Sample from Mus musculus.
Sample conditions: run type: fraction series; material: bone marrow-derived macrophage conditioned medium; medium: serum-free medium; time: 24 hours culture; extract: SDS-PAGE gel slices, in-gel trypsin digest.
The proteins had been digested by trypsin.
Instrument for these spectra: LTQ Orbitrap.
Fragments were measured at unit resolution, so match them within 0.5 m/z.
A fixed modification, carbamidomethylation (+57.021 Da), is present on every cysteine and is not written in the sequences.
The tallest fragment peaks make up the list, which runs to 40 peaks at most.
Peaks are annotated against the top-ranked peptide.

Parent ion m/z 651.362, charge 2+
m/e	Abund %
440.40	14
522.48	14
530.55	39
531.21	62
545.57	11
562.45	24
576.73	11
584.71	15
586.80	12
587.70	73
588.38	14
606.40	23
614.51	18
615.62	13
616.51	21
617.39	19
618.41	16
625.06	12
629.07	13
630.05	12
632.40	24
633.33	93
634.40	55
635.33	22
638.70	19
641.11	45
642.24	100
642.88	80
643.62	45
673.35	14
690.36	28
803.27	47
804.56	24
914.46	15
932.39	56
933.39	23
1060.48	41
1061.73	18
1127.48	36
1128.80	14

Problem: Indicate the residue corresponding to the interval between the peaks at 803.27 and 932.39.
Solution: The gap is 129.12, which matches glutamate (E), residue mass 129.04.

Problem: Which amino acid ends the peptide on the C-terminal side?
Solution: Arginine (R).

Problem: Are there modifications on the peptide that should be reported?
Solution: None to report.

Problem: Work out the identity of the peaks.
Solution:
562.45: y5
690.36: y6 +Q
803.27: y7 +I
932.39: y8 +E
1060.48: y9 +K
531.21: y9^2
587.70: y10^2 +I
1127.48: b10
914.46: y8-H2O
642.24: precursor-H2O^2
933.39: y8 M+1

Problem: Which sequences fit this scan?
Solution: KIKEIQNTGDR
Match confidence: very strong

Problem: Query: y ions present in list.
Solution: y5, y6, y7, y8, y9 and y10.

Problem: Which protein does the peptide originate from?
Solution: Plectin (Plec, Q9QXS1), residues 816 to 826.

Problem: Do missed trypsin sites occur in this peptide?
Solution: The peptide has 2, after K1 and K3.

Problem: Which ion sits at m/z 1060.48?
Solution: The peak at m/z 1060.48 is assigned to y9, which represents the last 9 residues (KEIQNTGDR), charge 1+.